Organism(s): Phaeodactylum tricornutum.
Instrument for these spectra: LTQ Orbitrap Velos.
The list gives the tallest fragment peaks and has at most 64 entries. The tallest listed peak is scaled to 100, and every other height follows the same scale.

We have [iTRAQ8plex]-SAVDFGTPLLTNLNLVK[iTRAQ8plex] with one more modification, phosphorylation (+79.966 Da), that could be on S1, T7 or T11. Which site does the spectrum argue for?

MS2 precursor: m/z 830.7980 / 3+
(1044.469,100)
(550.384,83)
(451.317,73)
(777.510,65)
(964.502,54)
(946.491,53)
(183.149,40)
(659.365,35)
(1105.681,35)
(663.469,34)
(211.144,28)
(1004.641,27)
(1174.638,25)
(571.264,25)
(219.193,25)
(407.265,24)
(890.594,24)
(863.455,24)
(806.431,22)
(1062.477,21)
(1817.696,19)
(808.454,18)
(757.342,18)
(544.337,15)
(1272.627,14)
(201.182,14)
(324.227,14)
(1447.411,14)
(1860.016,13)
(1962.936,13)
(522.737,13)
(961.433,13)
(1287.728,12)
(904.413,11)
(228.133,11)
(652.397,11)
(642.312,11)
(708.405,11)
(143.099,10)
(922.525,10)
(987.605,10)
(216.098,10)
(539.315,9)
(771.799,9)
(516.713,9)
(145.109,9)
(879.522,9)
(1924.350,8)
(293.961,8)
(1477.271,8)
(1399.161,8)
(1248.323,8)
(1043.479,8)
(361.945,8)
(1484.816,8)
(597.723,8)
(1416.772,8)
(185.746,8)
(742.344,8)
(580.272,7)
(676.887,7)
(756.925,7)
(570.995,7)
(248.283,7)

[iTRAQ8plex]-S[Phospho]AVDFGTPLLTNLNLVK[iTRAQ8plex], with S1 as the site. The modification must be on S1, not on T7, to fit b4 at 757.342, b5 at 904.413 and b6 at 961.433. The assignment to S1 agrees with b4 at 757.342, b7 at 1062.477 and y7 at 1105.681, while the assignment to T11 does not.

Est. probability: 99%
Marked peaks:
y1	451.317
y2	550.384
y3	663.469
y4	777.510
y5	890.594
y6	1004.641
y7	1105.681
b3	642.312
b4	757.342
b5	904.413
b6	961.433
b7	1062.477
y6-17	987.605
b3-98	544.337
b4-98	659.365
b5-98	806.431
b6-98	863.455
b7-98	964.502
b7-18	1044.469
b9-98	1174.638
b10-98	1287.728
internal-PL-28	183.149
internal-PL	211.144
internal-TN	216.098
internal-NL	228.133
internal-PLL	324.227
internal-PLLTN	539.315
internal-PLLTNL	652.397